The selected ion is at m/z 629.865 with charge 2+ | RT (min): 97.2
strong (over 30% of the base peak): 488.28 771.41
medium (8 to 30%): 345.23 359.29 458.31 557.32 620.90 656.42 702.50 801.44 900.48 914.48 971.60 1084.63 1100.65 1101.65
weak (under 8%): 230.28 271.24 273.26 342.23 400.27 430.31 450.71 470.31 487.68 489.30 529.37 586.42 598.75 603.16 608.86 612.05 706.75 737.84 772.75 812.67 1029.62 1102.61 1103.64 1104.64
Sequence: [TMT6plex]-DLVVDEALR
Confidence in the match: secure, 99%
PTMs: a TMT 6/10/11-plex tag on the N-terminus | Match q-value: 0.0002 | From protein: DNA double-strand break repair Rad50 ATPase (PAPYR_5885, A0ABQ8UKV2) | Position in protein: 5472-5480 | Observed mass: 1257.715 Da
Matched peaks: y3 359.29; y4 488.28; y5 603.16; y6 702.50; y7 801.44; y8 914.48; b1 345.23; b2 458.31; b3 557.32; b4 656.42; b5 771.41; b6 900.48; b7 971.60; b8 1084.63; y2-NH3 271.24; y3-NH3 342.23; y4-H2O 470.31; y5-NH3 586.42; a2 430.31; a3 529.37; parent-H2O²⁺ 620.90; y4+i 489.30

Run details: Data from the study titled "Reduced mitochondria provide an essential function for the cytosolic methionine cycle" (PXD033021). The sample derives from Paratrimastix pyriformis. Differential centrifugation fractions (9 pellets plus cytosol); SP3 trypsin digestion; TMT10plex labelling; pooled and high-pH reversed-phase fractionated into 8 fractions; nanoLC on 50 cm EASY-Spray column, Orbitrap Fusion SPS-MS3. Experimental condition: material: cells; tmt channels: differential centrifugation subcellular fractions (LOPIT). The protein sample was treated with trypsin for digestion. Instrument: Orbitrap Fusion (fragmentation by CID). Fragment m/z values are accurate only to about 0.5.